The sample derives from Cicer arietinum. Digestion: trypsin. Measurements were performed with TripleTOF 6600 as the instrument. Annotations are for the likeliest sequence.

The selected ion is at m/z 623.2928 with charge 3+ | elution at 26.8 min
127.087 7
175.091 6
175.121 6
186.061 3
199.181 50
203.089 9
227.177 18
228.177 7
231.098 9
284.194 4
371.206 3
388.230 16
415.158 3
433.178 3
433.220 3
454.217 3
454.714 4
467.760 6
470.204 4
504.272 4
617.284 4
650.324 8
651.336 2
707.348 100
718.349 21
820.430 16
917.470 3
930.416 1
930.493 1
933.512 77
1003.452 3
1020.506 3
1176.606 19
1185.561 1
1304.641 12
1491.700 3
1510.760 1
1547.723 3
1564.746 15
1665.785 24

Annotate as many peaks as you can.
[(175.121, "y(1)"), (454.217, "y(7)²⁺"), (1020.506, "y(8)"), (1176.606, "y(10)"), (1304.641, "y(11)"), (718.349, "y(12)²⁺"), (1564.746, "y(13)"), (1665.785, "y(14)"), (433.178, "b(4)"), (1547.723, "y(13)-NH3"), (415.158, "b(4)-H2O"), (175.091, "a(2)"), (617.284, "parent-H2O³⁺")]

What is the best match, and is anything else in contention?
AMTEMQGVLC(cam)STRPMR
How sure: 99%